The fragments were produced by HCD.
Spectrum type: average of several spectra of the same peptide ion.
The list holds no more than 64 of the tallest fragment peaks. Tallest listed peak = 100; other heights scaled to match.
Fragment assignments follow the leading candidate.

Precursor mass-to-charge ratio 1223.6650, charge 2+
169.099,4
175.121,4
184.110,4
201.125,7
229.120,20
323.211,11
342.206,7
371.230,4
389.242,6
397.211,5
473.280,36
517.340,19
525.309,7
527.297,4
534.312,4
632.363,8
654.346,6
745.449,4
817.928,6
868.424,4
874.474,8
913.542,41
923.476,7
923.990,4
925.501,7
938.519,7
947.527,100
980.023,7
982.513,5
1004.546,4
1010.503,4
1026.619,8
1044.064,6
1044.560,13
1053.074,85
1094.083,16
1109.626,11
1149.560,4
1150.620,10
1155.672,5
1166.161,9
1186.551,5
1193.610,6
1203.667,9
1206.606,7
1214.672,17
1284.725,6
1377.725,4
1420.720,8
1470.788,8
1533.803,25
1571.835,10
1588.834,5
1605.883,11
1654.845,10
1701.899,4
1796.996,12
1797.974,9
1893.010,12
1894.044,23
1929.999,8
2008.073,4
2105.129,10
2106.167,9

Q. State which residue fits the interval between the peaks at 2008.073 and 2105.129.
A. Gap: 97.056 | Match: proline (P) | Residue mass: 97.053

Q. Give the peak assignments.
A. 169.099 int PA, 201.125 a2, 229.120 b2, 323.211 int PPK, 342.206 b3, 371.230 y3-18, 389.242 y3, 397.211 int PALD, 517.340 y4, 525.309 int PALDK, 534.312 int PNPPK, 632.363 y5, 654.346 int PALDKE, 745.449 y6, 913.542 y8, 938.519 y16-18^2, 947.527 y16^2, 1004.546 y17^2, 1026.619 y9, 1044.064 y18-18^2, 1044.560 y18-17^2, 1053.074 y18^2, 1094.083 b19^2, 1109.626 y19^2, 1150.620 b20^2, 1155.672 y10, 1166.161 y20^2, 1214.672 precursor-18^2, 1284.725 y11, 1420.720 b12, 1470.788 y12, 1533.803 b13, 1571.835 y13, 1701.899 b15, 1796.996 y15, 1797.974 b16-17, 1894.044 y16, 1929.999 b17, 2008.073 y17, 2105.129 y18

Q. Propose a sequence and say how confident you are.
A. DLLPNPPKTWEEIPALDKELK [almost certain]

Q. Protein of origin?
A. Maltose/maltodextrin-binding periplasmic protein (malE, P0AEX9), residues 146 to 166.

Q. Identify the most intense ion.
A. The signal at m/z 947.527 corresponds to y16^2, namely the last 16 residues (PPKTWEEIPALDKELK), charge 2+.

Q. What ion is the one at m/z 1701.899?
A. The peak at m/z 1701.899 belongs to b15, i.e. the first 15 residues (DLLPNPPKTWEEIPA), charge 1+.

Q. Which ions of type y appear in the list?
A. y3, y4, y5, y6, y8, y9, y10, y11, y12, y13, y15, y16, y17, y18, y19 and y20.